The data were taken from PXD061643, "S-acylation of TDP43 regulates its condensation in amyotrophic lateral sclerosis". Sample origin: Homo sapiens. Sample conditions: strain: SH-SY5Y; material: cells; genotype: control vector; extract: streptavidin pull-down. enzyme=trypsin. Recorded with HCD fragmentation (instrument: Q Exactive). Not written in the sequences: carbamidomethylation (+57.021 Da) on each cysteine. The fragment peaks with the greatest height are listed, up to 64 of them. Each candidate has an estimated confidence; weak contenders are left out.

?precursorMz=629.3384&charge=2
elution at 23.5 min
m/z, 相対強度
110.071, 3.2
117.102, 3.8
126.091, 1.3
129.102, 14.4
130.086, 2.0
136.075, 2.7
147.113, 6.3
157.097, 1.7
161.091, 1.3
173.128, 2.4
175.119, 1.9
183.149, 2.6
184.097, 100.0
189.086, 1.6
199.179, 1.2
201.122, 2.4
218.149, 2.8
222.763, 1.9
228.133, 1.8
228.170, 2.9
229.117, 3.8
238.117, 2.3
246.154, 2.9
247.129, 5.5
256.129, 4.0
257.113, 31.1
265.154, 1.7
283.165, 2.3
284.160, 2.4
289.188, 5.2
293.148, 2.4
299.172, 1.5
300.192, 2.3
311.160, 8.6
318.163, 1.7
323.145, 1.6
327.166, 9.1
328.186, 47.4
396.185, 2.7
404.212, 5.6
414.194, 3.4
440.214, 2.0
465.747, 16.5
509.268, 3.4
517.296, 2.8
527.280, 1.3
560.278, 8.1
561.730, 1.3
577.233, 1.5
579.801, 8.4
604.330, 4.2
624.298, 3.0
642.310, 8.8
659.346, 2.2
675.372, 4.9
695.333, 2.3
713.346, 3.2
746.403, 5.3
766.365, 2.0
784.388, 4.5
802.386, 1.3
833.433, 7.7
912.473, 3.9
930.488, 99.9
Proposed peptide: VK(succ)PSAASIDAAK [0.90]
Modified residues: succinylation on K2 | Formula: C54H92N14O20 | Calculated mass: 1256.6612 Da | Explained intensity: 54% | Bond coverage: 11 of 11 | Protein: Streptavidin (P22629) | Taxon: Streptomyces avidinii | Measured neutral mass: 1256.662 Da | Residues the ladder does not order: none
Interpreted peaks: 129.102 (y1-18), 130.086 (y1-17), 147.113 (y1), 201.122 (y2-17), 218.149 (y2), 229.117 (internal-ID), 238.117 (internal-PSA-18), 256.129 (internal-PSA), 289.188 (y3), 300.192 (a2), 311.160 (b2-17), 327.166 (internal-PSAA), 328.186 (b2), 404.212 (y4), 414.194 (internal-PSAAS), 465.747 (y10^2+), 517.296 (y5), 527.280 (internal-PSAASI), 579.801 (y11^2+), 604.330 (y6), 675.372 (y7), 746.403 (y8), 833.433 (y9), 912.473 (y10-18), 930.488 (y10)